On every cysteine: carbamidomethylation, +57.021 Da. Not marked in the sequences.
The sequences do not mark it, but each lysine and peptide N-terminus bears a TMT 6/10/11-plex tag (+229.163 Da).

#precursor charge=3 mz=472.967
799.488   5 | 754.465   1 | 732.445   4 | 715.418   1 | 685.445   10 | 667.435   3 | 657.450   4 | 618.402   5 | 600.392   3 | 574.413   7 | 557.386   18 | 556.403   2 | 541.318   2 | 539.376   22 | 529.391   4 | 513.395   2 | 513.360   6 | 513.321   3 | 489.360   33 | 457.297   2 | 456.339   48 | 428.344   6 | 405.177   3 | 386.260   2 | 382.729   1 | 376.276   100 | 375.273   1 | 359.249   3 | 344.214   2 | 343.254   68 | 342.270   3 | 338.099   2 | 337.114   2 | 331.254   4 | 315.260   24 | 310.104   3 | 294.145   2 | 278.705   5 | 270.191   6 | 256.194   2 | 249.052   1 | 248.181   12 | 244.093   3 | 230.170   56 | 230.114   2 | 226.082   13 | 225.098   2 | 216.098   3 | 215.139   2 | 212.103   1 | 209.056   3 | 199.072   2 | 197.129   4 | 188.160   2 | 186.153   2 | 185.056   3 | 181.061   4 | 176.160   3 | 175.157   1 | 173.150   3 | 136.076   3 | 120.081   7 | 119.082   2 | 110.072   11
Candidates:
1. ILTQNEIK (high)
Chemical formula: C58[13C]8H115N13[15N]2O18
Intensity explained: 78%
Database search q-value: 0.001
Organism: Plasmodium falciparum
Neutral mass: 1415.879 Da
Fragment assignments: y1 376.28 | y2 489.36 | y3 618.40 | y4 732.45 | b1 343.25 | b2 456.34 | b3 557.39 | b4 685.45 | b5 799.49 | y1-17 359.25 | y3-18 600.39 | y4-17 715.42 | b3-18 539.38 | b4-18 667.44 | a1 315.26 | a2 428.34 | a3 529.39 | a4 657.45 | LT-18 internal 197.13 | TQ-18 internal 212.10 | LT internal 215.14 | NE-28 internal 216.10 | NE-18 internal 226.08 | TQ internal 230.11 | NE internal 244.09 | tag ion 230.17

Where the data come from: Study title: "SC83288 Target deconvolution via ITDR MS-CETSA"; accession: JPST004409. Biological source: Plasmodium falciparum. Live parasite cells treated with SC83288 dose series or DMSO, heat challenged, soluble proteins digested, TMT labelled (DMSO TMT131, highest dose TMT126), pooled, high-pH reversed-phase fractionated into 20 fractions, analysed on Q Exactive. Peptides were generated by digestion with trypsin. Tandem mass spectra were obtained on Q Exactive by means of HCD fragmentation.